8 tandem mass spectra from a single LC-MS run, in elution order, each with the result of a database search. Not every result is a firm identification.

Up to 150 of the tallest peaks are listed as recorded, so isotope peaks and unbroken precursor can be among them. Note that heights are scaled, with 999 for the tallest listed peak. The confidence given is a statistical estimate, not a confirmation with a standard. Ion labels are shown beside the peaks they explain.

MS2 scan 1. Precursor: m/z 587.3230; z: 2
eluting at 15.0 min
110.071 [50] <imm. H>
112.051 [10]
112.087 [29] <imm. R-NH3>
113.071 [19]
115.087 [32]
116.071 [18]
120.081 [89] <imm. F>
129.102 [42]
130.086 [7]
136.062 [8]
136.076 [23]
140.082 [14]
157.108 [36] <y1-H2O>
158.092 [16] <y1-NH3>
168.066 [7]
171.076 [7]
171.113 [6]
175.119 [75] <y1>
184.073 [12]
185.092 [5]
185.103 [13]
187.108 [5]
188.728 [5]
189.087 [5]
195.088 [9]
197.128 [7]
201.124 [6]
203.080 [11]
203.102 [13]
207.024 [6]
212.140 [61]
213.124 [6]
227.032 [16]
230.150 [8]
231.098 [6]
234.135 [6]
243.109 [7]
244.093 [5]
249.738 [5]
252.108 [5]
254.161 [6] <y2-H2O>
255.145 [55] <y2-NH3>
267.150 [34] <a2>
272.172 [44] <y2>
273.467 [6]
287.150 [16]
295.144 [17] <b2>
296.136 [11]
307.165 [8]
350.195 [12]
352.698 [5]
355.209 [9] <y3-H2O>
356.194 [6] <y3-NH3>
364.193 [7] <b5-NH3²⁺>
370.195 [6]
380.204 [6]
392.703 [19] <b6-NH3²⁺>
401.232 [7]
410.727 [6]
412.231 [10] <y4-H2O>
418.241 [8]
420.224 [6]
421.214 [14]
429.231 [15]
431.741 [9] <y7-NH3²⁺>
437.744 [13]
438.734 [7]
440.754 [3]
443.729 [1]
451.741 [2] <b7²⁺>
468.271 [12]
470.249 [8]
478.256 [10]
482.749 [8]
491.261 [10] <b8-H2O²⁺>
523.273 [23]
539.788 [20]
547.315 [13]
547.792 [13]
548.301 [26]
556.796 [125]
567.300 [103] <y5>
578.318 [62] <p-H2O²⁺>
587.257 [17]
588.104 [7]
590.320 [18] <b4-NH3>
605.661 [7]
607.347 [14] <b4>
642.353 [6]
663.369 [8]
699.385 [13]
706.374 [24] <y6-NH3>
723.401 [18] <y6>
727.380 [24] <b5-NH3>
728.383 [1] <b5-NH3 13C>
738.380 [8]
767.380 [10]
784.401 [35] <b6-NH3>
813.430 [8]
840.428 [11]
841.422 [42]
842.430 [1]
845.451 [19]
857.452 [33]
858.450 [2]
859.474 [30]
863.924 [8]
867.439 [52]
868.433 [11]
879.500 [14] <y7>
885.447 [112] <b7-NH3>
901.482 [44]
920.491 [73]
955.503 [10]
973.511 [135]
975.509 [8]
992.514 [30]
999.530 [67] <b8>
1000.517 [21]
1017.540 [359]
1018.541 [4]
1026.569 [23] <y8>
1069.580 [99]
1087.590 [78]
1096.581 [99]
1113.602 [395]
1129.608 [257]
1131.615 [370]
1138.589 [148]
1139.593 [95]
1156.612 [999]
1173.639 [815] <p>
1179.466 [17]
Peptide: FFRRHGTPR
P(correct): 98%
Alternatives: none found

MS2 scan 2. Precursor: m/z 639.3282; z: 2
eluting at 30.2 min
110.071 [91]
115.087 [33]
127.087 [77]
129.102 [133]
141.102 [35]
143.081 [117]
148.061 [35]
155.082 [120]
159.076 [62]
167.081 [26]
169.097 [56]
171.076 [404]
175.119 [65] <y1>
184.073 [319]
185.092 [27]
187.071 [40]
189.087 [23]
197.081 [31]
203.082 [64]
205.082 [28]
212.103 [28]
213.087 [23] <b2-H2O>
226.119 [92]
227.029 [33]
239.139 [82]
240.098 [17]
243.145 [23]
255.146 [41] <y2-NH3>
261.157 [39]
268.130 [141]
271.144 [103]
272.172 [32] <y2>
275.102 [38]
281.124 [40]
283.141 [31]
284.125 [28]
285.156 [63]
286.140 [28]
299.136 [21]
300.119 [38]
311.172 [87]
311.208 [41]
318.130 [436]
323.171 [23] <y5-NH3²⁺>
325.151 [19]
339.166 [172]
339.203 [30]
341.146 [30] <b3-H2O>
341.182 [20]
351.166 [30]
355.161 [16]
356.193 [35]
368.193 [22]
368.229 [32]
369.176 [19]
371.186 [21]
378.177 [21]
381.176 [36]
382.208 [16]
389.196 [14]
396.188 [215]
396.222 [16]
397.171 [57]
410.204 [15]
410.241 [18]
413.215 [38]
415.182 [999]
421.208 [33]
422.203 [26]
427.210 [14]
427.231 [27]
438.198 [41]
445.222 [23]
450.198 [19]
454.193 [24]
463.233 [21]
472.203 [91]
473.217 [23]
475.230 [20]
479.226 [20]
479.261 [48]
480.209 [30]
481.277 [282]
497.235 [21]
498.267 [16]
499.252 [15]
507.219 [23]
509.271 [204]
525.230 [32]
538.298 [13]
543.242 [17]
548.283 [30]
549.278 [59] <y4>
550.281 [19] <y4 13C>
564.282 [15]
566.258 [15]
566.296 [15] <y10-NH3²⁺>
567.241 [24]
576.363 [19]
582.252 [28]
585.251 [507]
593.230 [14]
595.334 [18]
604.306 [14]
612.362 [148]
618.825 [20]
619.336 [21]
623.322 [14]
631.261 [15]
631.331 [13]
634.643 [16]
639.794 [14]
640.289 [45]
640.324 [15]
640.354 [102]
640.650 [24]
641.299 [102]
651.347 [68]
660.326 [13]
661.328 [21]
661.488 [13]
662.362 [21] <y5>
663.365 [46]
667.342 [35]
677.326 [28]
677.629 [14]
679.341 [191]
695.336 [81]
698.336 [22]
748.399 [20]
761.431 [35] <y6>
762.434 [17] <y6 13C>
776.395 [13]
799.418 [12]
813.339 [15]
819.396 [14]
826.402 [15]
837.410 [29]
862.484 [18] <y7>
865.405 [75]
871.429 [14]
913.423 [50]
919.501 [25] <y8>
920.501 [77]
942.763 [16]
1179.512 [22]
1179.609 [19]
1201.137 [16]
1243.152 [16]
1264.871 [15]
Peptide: ETQGTVIYNPR
P(correct): 65%
Alternatives: none found

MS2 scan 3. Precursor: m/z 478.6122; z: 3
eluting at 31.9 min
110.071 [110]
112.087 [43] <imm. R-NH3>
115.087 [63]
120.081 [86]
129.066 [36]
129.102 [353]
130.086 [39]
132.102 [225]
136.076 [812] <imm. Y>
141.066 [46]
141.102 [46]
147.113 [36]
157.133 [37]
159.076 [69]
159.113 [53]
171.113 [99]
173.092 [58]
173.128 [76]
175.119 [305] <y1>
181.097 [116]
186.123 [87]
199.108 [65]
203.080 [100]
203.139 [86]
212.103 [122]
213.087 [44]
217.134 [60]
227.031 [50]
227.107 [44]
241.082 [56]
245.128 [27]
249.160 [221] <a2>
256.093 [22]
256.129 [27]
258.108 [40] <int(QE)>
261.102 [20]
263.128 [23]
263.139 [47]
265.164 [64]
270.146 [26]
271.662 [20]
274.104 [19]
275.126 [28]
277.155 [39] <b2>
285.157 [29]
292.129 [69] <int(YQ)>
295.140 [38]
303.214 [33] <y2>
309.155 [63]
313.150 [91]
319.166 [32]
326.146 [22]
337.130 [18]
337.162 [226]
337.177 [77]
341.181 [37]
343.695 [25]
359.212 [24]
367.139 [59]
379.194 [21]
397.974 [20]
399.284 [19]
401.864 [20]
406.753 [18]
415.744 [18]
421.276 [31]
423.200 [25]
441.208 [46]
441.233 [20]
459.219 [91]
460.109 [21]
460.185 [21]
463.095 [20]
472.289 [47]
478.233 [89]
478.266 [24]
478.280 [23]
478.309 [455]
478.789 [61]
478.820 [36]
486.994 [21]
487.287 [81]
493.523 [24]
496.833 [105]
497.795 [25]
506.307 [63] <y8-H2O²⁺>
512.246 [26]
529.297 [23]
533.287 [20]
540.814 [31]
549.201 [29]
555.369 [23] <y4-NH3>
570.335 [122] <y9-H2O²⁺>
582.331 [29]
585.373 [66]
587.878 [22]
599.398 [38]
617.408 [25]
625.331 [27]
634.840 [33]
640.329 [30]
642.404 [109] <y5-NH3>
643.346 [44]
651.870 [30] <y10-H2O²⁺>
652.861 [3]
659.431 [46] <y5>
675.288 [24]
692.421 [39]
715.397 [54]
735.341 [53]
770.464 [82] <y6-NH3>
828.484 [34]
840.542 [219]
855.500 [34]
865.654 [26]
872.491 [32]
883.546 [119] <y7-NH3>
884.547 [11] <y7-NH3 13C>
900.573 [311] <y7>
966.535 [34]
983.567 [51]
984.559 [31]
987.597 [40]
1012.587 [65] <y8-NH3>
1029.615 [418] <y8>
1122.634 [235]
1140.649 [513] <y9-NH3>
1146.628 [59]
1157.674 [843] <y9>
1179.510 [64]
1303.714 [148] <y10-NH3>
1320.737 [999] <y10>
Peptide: IYQELQSIRKR
P(correct): 98%
Alternatives: none found

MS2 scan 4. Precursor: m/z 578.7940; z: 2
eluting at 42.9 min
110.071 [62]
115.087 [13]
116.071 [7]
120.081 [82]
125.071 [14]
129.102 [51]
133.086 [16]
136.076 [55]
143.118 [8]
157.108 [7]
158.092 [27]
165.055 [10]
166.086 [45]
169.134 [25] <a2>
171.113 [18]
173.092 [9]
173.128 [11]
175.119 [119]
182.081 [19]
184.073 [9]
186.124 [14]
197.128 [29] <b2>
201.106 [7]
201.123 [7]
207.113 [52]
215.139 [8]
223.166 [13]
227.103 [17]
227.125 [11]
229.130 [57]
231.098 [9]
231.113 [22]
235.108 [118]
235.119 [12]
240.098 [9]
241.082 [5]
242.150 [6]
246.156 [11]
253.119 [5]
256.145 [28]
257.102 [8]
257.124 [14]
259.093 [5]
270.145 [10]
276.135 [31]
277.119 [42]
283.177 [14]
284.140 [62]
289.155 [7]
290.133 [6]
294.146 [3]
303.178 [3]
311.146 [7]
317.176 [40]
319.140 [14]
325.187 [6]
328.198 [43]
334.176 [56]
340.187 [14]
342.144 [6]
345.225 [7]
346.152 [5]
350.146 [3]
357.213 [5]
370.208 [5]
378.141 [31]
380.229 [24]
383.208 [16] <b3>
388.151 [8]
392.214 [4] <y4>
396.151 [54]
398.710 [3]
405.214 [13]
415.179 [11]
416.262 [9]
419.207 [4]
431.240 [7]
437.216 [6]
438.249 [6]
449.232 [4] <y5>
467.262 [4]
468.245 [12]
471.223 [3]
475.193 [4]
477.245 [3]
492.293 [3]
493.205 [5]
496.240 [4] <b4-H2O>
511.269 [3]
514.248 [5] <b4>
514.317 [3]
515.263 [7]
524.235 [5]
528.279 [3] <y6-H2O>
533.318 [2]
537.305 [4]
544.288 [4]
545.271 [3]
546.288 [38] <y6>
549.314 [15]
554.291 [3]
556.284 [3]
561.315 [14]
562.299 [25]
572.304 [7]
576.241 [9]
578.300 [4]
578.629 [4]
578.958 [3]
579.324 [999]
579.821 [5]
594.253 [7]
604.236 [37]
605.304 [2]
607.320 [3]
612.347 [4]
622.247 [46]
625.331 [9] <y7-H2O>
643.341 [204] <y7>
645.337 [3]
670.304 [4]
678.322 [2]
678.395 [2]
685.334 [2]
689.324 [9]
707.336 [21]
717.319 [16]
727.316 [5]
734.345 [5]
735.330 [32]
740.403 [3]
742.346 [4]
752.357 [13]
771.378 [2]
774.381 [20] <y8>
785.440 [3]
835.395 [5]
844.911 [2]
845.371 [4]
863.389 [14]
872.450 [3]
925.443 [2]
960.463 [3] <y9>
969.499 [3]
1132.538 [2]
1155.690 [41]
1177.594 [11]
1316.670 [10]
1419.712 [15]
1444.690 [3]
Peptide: VPWMPPGKSSA
P(correct): 80%
Alternatives: none found
Likely co-fragmented peptide: EEHPELQQF [z=2] - y1 (166.09), b2 (259.09), y2 (294.15), b3 (396.15), b4 (493.21), b5 (622.25), b6 (735.33), b7 (863.39)

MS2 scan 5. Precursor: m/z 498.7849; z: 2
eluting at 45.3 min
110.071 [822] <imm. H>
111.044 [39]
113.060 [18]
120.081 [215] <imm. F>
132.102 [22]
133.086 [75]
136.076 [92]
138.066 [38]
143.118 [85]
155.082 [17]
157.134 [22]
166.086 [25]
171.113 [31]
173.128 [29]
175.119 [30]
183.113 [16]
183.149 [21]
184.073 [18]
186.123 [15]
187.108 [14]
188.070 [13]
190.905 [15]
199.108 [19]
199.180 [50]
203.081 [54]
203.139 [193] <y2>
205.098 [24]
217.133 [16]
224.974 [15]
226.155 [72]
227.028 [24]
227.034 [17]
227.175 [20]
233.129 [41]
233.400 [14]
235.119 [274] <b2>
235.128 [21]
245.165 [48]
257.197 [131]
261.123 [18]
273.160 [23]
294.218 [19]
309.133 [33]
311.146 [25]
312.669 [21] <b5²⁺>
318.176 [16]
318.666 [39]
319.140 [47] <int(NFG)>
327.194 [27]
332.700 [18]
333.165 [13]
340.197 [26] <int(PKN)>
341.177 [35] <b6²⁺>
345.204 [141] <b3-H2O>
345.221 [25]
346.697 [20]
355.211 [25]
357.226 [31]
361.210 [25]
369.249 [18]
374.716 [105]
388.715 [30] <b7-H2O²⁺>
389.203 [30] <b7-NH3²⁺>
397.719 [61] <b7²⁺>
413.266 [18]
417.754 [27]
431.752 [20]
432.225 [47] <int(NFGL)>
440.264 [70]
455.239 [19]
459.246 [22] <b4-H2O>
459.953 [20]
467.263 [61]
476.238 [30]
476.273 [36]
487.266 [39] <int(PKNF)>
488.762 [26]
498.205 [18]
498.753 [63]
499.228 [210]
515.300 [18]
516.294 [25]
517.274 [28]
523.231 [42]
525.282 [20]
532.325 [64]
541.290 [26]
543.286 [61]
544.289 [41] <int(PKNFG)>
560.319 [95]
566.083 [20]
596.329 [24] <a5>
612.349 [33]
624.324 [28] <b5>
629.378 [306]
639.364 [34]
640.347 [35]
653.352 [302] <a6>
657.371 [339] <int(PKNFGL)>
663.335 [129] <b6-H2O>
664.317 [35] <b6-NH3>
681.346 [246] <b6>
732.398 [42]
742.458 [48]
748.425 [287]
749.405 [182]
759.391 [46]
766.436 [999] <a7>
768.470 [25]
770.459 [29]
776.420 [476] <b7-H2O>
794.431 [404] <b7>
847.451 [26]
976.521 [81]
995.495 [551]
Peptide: HPKNFGLIA
P(correct): 45%
Alternatives: none found

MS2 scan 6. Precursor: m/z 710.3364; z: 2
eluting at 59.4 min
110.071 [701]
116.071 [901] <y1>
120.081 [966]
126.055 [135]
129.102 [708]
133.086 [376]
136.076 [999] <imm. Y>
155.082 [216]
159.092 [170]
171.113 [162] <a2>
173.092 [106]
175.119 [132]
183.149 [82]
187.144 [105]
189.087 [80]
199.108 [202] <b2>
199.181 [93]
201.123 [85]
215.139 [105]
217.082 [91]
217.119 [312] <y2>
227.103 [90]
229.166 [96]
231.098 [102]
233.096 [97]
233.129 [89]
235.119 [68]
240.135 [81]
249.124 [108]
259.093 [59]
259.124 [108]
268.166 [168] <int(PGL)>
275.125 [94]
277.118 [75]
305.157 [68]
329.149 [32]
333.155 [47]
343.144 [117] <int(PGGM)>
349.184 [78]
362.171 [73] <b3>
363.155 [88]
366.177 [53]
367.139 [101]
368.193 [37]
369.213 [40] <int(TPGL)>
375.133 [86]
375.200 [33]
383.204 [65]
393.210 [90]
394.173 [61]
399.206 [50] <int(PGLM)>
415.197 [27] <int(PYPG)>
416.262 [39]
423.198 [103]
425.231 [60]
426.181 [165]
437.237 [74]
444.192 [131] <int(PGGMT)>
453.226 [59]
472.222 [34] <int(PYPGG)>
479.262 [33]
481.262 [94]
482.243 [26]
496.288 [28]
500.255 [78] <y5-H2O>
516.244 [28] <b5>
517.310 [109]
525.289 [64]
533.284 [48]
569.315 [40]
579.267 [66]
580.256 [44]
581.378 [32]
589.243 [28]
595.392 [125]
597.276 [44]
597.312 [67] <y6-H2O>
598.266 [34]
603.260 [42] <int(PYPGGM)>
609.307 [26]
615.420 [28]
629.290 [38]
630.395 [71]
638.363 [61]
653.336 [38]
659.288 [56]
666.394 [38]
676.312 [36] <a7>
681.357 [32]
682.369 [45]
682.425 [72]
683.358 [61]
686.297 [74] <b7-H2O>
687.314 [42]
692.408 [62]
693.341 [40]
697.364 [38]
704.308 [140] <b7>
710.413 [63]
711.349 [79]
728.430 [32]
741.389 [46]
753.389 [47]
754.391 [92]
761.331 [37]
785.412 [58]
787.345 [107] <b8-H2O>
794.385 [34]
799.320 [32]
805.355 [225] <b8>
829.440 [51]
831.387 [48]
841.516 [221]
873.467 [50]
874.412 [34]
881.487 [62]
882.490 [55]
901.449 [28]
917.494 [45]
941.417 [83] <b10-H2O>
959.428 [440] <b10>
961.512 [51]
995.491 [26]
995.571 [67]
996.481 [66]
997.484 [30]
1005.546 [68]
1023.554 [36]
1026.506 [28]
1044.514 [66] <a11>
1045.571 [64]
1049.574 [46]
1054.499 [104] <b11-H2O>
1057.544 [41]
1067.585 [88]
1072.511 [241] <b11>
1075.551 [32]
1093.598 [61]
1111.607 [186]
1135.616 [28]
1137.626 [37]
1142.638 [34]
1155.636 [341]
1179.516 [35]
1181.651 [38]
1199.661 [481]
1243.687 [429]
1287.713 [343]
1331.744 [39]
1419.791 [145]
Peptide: TPYPGGMTPGLMTP
P(correct): 99%
Alternatives: none found

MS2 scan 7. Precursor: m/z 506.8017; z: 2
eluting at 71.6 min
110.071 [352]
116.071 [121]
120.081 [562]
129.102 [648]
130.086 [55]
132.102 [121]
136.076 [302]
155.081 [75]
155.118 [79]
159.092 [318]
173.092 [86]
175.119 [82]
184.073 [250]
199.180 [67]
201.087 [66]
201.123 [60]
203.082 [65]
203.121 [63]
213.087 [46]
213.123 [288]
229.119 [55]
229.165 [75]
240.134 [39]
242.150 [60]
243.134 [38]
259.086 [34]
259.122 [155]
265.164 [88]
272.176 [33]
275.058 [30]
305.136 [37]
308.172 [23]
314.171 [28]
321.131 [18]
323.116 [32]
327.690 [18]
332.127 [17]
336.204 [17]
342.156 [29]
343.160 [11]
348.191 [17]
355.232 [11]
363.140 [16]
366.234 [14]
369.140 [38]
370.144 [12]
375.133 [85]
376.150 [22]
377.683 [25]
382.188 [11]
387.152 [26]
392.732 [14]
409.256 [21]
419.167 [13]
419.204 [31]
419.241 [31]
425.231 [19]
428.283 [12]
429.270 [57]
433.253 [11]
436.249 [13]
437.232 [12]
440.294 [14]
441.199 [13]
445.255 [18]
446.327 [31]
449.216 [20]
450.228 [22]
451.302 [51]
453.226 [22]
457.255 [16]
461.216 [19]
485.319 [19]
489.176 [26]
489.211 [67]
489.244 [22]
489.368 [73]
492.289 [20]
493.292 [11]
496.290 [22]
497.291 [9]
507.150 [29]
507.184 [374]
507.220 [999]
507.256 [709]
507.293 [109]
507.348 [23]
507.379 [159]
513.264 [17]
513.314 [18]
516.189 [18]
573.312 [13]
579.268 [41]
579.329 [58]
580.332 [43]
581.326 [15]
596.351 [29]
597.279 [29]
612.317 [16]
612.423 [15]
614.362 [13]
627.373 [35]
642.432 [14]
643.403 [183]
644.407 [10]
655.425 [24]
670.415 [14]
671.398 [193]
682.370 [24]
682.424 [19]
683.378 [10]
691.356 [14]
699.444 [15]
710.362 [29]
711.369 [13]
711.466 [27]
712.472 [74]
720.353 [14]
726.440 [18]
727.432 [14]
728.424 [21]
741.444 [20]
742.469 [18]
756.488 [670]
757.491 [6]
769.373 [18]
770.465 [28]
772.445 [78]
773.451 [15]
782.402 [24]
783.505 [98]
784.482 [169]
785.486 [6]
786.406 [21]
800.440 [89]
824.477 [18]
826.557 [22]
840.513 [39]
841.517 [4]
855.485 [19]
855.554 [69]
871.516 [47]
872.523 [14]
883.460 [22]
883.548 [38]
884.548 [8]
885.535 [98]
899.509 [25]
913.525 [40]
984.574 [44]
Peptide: unidentified

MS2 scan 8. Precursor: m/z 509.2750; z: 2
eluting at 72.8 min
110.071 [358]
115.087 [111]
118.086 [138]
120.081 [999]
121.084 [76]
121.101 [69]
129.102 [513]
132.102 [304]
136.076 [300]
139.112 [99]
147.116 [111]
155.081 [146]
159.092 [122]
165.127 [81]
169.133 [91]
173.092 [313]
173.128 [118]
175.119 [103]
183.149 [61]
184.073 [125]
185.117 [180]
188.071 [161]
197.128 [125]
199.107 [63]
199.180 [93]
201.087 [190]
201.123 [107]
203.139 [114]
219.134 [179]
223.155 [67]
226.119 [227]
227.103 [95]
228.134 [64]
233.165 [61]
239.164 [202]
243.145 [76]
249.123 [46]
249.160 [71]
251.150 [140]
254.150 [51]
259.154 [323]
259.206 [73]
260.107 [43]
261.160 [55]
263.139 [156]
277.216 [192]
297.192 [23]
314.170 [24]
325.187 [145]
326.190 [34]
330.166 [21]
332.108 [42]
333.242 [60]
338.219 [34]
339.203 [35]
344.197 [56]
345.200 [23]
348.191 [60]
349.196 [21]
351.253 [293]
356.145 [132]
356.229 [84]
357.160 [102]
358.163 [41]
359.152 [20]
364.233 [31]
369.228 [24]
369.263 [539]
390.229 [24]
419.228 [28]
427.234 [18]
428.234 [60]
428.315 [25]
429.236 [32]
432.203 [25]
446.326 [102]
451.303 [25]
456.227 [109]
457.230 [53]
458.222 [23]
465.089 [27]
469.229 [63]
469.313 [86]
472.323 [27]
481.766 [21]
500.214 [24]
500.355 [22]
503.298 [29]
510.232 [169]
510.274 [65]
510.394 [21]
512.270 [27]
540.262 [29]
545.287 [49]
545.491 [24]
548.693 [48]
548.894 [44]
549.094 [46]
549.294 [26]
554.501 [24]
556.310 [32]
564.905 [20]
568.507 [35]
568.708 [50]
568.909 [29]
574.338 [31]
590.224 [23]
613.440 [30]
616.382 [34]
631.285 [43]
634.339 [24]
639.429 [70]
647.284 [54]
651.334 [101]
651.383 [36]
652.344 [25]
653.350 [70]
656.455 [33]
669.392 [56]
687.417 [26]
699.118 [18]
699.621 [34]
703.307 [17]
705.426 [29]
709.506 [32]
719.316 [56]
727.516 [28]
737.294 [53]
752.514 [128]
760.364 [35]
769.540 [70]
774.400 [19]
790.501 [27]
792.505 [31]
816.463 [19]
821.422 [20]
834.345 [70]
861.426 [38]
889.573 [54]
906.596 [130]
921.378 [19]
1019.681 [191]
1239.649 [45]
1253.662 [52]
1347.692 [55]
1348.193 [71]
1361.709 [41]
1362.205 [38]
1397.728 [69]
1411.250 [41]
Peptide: no peptide assigned

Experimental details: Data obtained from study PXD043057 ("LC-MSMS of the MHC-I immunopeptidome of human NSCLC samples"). Organism of origin: Homo sapiens. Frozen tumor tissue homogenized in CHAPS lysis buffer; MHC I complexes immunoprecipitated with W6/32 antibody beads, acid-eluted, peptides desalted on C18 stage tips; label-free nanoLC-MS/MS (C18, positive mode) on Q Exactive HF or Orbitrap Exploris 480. The sample: material: lung tumor tissue; clinical group: non-small cell lung carcinoma; extract: MHC class I immunoprecipitation (W6/32), eluted peptides. No digest: the peptides were measured without adding a protease.